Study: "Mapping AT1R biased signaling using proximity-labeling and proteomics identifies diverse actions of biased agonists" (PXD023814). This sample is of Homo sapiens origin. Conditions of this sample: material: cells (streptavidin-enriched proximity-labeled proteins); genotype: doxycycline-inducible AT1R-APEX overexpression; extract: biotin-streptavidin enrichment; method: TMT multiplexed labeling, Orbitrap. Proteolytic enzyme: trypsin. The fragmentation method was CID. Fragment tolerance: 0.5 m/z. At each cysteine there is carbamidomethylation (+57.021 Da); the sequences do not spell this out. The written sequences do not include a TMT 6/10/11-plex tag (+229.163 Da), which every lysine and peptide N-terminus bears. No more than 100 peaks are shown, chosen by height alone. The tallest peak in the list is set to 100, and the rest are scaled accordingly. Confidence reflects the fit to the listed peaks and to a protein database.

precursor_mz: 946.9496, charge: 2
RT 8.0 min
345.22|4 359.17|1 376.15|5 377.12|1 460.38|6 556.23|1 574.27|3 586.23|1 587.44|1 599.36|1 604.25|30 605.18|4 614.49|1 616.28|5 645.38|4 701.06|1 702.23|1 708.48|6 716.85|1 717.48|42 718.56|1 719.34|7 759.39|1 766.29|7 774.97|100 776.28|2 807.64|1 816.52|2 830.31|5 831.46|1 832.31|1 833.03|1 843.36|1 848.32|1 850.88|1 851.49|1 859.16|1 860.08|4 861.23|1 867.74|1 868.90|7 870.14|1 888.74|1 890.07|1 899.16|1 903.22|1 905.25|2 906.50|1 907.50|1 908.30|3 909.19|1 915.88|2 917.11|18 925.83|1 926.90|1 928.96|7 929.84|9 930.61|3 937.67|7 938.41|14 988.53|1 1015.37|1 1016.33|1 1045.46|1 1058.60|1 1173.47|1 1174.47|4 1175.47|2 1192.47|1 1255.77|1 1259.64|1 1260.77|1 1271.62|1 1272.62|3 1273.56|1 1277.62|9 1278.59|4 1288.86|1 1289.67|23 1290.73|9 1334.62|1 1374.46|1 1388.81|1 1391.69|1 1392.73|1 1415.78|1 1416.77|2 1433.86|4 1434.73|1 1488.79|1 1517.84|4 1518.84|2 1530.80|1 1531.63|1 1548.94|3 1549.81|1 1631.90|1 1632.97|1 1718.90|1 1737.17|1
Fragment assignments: 345.22 -> b1; 376.15 -> y3; 377.12 -> y3 isotope; 460.38 -> b2; 604.25 -> y5; 605.18 -> y5 isotope; 616.28 -> b3; 645.38 -> b9 2+; 708.48 -> y12-H2O 2+; 717.48 -> y12 2+; 719.34 -> y6; 774.97 -> y13 2+; 830.31 -> y7-H2O; 831.46 -> y7-H2O isotope; 860.08 -> b13 2+; 905.25 -> y8; 1174.47 -> b8; 1175.47 -> b8 isotope; 1272.62 -> b9-NH3; 1273.56 -> b9-NH3 isotope; 1277.62 -> y11; 1278.59 -> y11 isotope; 1289.67 -> b9; 1290.73 -> b9 isotope; 1433.86 -> y12; 1434.73 -> y12 isotope; 1517.84 -> b11; 1518.84 -> b11 isotope; 1548.94 -> y13; 1549.81 -> y13 isotope
Plausible peptides:
* DDRPFQGEDVENSR	0.99
Modified residues: only the fixed ones
Elemental formula: C75[13C]4H122N23[15N]O30
Precursor mass error: -0.9 ppm
Bond coverage: 8 of 13
From protein: Afadin (AFDN, P55196)
Protein positions: 184-197
Order not shown by the fragments: P4-Q6, G7-E8, V10-E11, N12-S13